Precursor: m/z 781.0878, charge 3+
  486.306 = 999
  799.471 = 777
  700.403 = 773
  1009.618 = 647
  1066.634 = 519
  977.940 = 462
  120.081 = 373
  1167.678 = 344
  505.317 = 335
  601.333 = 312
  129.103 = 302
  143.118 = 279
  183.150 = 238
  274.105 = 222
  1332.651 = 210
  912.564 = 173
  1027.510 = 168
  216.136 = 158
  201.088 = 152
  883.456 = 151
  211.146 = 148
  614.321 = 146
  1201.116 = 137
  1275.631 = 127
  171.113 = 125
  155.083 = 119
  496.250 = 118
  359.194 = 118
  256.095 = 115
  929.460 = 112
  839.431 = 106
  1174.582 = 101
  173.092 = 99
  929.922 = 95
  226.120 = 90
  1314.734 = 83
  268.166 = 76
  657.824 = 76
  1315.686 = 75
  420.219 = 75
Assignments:
mz,ion
486.306,y4
601.333,y5
700.403,y6
799.471,y7
912.564,y8
1009.618,y9
1066.634,y10
1167.678,y11
201.088,b2
614.321,b6
839.431,b8
420.219,b8(2+)
1027.510,b10
1174.582,b11
1275.631,b12
1332.651,b13
657.824,b13-H2O(2+)
173.092,a2
155.083,internal GP
183.150,internal PI-CO
211.146,internal PI
216.136,internal SK
226.120,internal PQ
268.166,internal GPI
120.081,immonium F
Candidates:
- AESKPTPQSTFTGPIVVDPITR, 99%
Mods: none
Matched intensity: 72%
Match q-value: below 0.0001
Protein: Periplasmic [NiFe] hydrogenase large subunit (C3Y92_13770, A0A4V0YR16)

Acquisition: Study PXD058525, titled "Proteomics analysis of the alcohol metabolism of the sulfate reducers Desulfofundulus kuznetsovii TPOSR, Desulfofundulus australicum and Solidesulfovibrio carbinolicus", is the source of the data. For digestion, trypsin was used. The peptide ions were fragmented by HCD; the mass spectrometer was Orbitrap Exploris 480.